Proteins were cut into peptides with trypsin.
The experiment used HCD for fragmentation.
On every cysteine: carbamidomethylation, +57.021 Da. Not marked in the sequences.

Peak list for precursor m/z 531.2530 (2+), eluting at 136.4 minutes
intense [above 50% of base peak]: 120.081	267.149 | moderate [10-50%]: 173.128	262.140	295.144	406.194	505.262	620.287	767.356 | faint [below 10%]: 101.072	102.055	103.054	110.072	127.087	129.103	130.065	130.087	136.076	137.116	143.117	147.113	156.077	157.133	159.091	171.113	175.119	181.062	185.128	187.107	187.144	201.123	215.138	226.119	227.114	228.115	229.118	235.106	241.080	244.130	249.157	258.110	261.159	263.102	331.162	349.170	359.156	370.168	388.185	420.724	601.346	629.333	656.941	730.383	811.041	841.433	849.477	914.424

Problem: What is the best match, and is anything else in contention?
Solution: FFFDVGSN(deam)K
Conf.: 0.99

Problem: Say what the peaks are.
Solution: 120.081 imm F, 129.103 y1-18, 130.087 y1-17, 147.113 y1, 235.106 internal FD-28, 244.130 y5-18(2+), 262.140 y2, 263.102 internal FD, 267.149 a2, 295.144 b2, 331.162 y3-18, 349.170 y3, 359.156 internal DVGS, 388.185 y4-18, 406.194 y4, 505.262 y5, 620.287 y6, 767.356 y7, 914.424 y8

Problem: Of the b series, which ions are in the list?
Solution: b2.